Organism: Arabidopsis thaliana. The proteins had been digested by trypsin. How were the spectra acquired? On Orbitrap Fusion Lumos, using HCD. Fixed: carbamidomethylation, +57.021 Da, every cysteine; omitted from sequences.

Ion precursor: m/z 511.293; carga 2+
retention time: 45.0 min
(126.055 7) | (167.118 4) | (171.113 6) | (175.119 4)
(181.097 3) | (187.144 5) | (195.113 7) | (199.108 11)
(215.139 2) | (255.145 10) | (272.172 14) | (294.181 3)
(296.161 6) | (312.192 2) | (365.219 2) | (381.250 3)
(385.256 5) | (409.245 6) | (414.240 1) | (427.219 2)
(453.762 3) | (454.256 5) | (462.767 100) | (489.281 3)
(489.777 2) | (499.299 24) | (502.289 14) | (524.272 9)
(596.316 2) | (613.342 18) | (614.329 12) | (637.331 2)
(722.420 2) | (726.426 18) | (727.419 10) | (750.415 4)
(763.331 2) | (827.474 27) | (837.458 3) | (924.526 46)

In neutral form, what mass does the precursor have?
Mass (neutral) 1020.571 Da, computed as (m/z − 1.00728) × 2.

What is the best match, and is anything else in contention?
PPTLNNLPR
P(correct): 99%

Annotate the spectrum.
- 462.767: y8++
- 924.526: y8+
- 827.474: y7+
- 499.299: y4+
- 613.342: y5+
- 726.426: y6+
- 502.289: parent-H2O++
- 272.172: y2+
- 199.108: PT internal
- 255.145: y2-NH3+
- 195.113: b2+
- 296.161: b3+
- 171.113: PT-CO internal
- 409.245: b4+
- 385.256: y3+
- 187.144: TL-CO internal
- 454.256: y8-NH3++
- 175.119: y1+
- 167.118: a2+
- 750.415: b7+
- 294.181: PTL-H2O internal
- 453.762: y8-H2O++
- 181.097: PT-H2O internal
- 381.250: a4+
- 637.331: b6+
- 596.316: y5-NH3+
- 215.139: TL internal
- 722.420: a7+
- 312.192: PTL internal
- 414.240: y7++

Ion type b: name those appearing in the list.
b2, b3, b4, b6 and b7.

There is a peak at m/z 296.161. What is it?
The ion b3+ gives the peak at m/z 296.161; it corresponds to the first 3 residues (PPT), charge 1+.

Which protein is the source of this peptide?
MDIS1-interacting receptor like kinase 2 (MIK2, Q8VZG8), residues 567 to 575 (other genes whose proteins hold it: 4).

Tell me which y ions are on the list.
y1, y2, y3, y4, y5, y6, y7 and y8.